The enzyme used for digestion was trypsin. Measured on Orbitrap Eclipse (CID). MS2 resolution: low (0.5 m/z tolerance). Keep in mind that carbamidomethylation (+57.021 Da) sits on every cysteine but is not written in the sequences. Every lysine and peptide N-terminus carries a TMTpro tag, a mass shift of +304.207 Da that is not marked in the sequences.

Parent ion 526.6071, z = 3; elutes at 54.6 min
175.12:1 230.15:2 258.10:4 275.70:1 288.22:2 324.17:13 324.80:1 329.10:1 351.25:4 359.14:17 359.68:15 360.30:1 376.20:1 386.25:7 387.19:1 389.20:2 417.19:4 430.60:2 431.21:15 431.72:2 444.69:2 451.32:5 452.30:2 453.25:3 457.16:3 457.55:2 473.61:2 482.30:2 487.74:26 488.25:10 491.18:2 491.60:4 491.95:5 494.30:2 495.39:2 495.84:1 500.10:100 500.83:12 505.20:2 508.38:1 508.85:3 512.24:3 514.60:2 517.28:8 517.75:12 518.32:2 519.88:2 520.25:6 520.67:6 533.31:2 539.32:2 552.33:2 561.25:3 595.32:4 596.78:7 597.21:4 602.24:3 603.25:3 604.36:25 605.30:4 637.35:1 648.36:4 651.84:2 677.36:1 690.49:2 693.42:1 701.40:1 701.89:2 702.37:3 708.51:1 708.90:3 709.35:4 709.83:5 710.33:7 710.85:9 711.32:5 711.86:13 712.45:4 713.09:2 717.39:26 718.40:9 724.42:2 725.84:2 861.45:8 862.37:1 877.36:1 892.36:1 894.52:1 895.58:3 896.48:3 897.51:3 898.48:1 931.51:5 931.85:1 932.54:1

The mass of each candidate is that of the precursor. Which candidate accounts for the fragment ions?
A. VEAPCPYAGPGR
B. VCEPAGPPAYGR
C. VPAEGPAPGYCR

The answer is A. Matching the b and y ions to the spectrum gives 12 for A, 5 for B and 5 for C.

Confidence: very strong
Interpreted peaks:
* 359.14 = y7++
* 386.25 = y4
* 387.19 = y4 iso1
* 457.16 = y5
* 487.74 = y9++
* 604.36 = b3
* 605.30 = b3 iso1
* 702.37 = b11++
* 717.39 = y7
* 718.40 = y7 iso1
* 861.45 = b5
* 862.37 = b5 iso1